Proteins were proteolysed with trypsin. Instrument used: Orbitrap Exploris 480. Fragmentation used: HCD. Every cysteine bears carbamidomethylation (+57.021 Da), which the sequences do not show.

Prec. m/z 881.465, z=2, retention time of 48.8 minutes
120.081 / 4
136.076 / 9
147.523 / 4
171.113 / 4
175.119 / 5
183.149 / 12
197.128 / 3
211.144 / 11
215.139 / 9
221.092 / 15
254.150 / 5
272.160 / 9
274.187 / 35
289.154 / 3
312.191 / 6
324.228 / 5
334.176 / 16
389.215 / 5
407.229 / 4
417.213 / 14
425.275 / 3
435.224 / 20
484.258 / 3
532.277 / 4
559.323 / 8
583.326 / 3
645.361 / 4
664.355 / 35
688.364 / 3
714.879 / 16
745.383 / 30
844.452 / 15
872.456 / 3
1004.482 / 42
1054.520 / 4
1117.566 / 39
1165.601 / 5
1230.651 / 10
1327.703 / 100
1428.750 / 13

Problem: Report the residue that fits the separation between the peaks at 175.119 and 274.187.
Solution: For a gap of 99.068, the match is valine (V), with residue mass 99.068.

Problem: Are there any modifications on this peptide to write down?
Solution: No modifications to list.

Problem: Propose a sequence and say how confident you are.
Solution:
* YGITPILCVGEGLDVR, 0.99

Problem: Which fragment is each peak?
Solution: imm(Y) = 136.076; internal GI = 171.113; y(1) = 175.119; internal PI-CO = 183.149; internal IT-H2O = 197.128; internal PI = 211.144; internal IT = 215.139; b(2) = 221.092; internal GIT-H2O = 254.150; internal GIT = 272.160; y(2) = 274.187; internal ITP = 312.191; internal PIL = 324.228; b(3) = 334.176; y(3) = 389.215; a(4) = 407.229; b(4)-H2O = 417.213; internal ITPI = 425.275; b(4) = 435.224; internal PILC = 484.258; b(5) = 532.277; y(5) = 559.323; internal PILCV = 583.326; b(6) = 645.361; y(12)++ = 664.355; y(6) = 688.364; y(13)++ = 714.879; y(7) = 745.383; y(8) = 844.452; precursor-H2O++ = 872.456; y(9) = 1004.482; y(10) = 1117.566; y(11) = 1230.651; y(12) = 1327.703; y(13) = 1428.750